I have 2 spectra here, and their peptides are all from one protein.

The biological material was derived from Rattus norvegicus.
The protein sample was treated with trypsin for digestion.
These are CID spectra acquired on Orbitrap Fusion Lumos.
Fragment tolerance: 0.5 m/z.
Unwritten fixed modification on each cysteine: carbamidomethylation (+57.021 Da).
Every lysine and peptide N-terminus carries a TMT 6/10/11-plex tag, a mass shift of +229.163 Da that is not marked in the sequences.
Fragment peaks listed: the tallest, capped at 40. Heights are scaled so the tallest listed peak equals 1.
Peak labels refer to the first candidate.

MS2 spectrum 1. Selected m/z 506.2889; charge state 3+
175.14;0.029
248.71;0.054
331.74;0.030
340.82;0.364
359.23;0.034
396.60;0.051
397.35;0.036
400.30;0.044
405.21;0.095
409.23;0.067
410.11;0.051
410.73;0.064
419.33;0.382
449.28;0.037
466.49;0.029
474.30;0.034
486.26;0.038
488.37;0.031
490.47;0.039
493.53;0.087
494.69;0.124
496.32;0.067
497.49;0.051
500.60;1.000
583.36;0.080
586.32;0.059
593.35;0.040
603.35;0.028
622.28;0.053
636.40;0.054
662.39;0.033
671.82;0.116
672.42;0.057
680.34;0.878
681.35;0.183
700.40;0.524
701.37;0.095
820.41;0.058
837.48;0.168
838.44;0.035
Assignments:
- y1 +R, 175.14
- y3 +LA, 359.23
- y4 +H, 496.32
- y4++, 248.71
- y5 +S, 583.36
- y6 +P, 680.34
- y6++, 340.82
- y7++ +H, 409.23
- y8++ +N, 466.49
- b2 +LG, 400.30
- b4 +SV, 586.32
- b5 +N, 700.40
- b6 +H, 837.48
- b6++, 419.33
- b10++, 636.40
- b11++ +A, 671.82
- y6-H2O, 662.39
- b6-NH3, 820.41
- precursor-H2O+++, 500.60
- y6 isotope, 681.35
- b5 isotope, 701.37
- b6 isotope, 838.44
ID: LGSVNHPSHLAR (0.99)

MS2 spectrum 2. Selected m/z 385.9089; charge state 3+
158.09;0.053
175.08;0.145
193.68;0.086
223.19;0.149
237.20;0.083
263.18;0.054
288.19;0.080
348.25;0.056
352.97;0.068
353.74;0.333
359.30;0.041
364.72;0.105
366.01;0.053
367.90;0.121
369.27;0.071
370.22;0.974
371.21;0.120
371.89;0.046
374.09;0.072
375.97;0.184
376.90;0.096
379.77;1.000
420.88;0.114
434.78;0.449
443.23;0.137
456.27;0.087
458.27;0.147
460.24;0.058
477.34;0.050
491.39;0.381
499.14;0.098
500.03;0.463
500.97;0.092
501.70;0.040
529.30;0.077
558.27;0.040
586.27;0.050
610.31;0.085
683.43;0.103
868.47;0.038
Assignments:
- y1 +R, 175.08
- y2 +L, 288.19
- y4 +AV, 458.27
- y5 +A, 529.30
- y6 +G, 586.27
- y7 +P, 683.43
- b1++ +R, 193.68
- b2++ +S, 237.20
- b7, 868.47
- b7++, 434.78
- b8++ +L, 491.39
- y1-NH3, 158.09
- y3-H2O, 369.27
- y3-NH3, 370.22
- b2-NH3, 456.27
- b4-NH3, 610.31
- precursor-H2O+++, 379.77
- y3-NH3 isotope, 371.21
ID: RSPGAAVLR (0.99)

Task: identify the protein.
Alpha-methylacyl-CoA racemase (Amacr, P70473).

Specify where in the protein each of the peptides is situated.
LGSVNHPSHLAR (37-48), RSPGAAVLR (59-67).

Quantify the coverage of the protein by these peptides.
Residue count: 21 covered of 382 total (5%).